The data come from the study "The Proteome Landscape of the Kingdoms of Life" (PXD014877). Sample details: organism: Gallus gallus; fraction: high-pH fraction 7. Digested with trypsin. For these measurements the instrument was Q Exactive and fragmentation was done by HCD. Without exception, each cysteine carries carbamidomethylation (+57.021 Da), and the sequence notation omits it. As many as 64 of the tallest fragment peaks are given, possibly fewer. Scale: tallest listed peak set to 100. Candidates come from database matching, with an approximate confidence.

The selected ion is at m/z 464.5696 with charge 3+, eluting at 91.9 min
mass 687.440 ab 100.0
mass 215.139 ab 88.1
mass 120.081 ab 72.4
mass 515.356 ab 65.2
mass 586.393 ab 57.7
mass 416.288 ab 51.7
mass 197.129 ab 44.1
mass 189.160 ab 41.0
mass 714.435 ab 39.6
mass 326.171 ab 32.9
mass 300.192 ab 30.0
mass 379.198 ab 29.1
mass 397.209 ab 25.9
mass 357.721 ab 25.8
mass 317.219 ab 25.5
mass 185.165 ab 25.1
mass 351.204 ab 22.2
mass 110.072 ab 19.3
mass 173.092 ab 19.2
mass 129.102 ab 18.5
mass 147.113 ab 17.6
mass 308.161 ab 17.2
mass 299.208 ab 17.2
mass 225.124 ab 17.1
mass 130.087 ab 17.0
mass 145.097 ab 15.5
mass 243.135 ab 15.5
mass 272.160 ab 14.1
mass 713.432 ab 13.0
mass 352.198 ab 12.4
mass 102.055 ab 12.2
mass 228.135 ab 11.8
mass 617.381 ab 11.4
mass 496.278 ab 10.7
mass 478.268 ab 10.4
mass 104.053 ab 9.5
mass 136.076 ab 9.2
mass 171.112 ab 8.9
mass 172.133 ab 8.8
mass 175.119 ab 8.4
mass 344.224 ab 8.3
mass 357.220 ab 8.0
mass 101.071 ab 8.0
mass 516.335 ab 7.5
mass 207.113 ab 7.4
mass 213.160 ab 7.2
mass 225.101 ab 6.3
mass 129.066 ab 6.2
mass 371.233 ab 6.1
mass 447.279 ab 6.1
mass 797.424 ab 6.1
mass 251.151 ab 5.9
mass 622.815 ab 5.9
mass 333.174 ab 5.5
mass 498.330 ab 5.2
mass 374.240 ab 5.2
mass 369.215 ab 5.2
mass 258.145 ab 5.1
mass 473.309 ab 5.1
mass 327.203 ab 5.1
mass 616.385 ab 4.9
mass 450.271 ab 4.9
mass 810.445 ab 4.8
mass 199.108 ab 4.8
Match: FSEAFHQVLGEK, 60%
Marked peaks:
mass 687.440 ab 100.0 assignment ?
mass 215.139 ab 88.1 assignment ?
mass 120.081 ab 72.4 assignment F immonium
mass 515.356 ab 65.2 assignment ?
mass 586.393 ab 57.7 assignment ?
mass 416.288 ab 51.7 assignment ?
mass 197.129 ab 44.1 assignment ?
mass 189.160 ab 41.0 assignment ?
mass 714.435 ab 39.6 assignment ?
mass 326.171 ab 32.9 assignment ?
mass 300.192 ab 30.0 assignment ?
mass 379.198 ab 29.1 assignment ?
mass 397.209 ab 25.9 assignment y7-NH3^2
mass 357.721 ab 25.8 assignment ?
mass 317.219 ab 25.5 assignment ?
mass 185.165 ab 25.1 assignment ?
mass 351.204 ab 22.2 assignment ?
mass 110.072 ab 19.3 assignment H immonium
mass 173.092 ab 19.2 assignment ?
mass 129.102 ab 18.5 assignment y1-H2O
mass 147.113 ab 17.6 assignment y1
mass 308.161 ab 17.2 assignment ?
mass 299.208 ab 17.2 assignment ?
mass 225.124 ab 17.1 assignment ?
mass 130.087 ab 17.0 assignment y1-NH3
mass 145.097 ab 15.5 assignment ?
mass 243.135 ab 15.5 assignment ?
mass 272.160 ab 14.1 assignment ?
mass 713.432 ab 13.0 assignment ?
mass 352.198 ab 12.4 assignment ?
mass 102.055 ab 12.2 assignment E immonium
mass 228.135 ab 11.8 assignment ?
mass 617.381 ab 11.4 assignment ?
mass 496.278 ab 10.7 assignment ?
mass 478.268 ab 10.4 assignment ?
mass 104.053 ab 9.5 assignment ?
mass 136.076 ab 9.2 assignment ?
mass 171.112 ab 8.9 assignment ?
mass 172.133 ab 8.8 assignment ?
mass 175.119 ab 8.4 assignment ?
mass 344.224 ab 8.3 assignment ?
mass 357.220 ab 8.0 assignment ?
mass 101.071 ab 8.0 assignment Q immonium
mass 516.335 ab 7.5 assignment ?
mass 207.113 ab 7.4 assignment a2
mass 213.160 ab 7.2 assignment ?
mass 225.101 ab 6.3 assignment ?
mass 129.066 ab 6.2 assignment ?
mass 371.233 ab 6.1 assignment ?
mass 447.279 ab 6.1 assignment ?
mass 797.424 ab 6.1 assignment ?
mass 251.151 ab 5.9 assignment ?
mass 622.815 ab 5.9 assignment y11^2
mass 333.174 ab 5.5 assignment y3
mass 498.330 ab 5.2 assignment ?
mass 374.240 ab 5.2 assignment ?
mass 369.215 ab 5.2 assignment ?
mass 258.145 ab 5.1 assignment y2-H2O
mass 473.309 ab 5.1 assignment ?
mass 327.203 ab 5.1 assignment ?
mass 616.385 ab 4.9 assignment ?
mass 450.271 ab 4.9 assignment ?
mass 810.445 ab 4.8 assignment y7
mass 199.108 ab 4.8 assignment ?